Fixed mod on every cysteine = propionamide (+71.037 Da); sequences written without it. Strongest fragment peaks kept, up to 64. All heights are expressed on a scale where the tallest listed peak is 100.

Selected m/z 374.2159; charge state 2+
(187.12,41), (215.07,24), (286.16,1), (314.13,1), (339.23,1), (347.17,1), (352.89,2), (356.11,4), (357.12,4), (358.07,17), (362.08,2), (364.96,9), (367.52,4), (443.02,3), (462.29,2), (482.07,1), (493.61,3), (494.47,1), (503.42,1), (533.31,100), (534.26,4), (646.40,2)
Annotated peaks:
533.31	y5
215.07	b2
286.16	b3
187.12	a2
364.96	p-H2O²⁺
534.26	y5 M+1
Best match: TIADSIK
Reliability: 0.99
Mods: none; Formula: C32H58N8O12; Monoisotopic mass: 746.4174 Da; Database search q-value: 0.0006; Neutral mass: 746.417 Da; Order not shown by the fragments: T1-I2, D4-K7

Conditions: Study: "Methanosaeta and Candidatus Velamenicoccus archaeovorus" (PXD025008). Recorded for this sample: run type: fraction series; organism: Methanosaeta and Candidatus Velamenicoccus archaeovorus (enrichment culture); material: cells; medium: methanogenic medium with limonene as carbon source; fraction: gel slice 02. Protease: trypsin. Mass spectrometer: LTQ Orbitrap Velos. Fragmentation method: CID. Fragment m/z values are accurate only to about 0.5.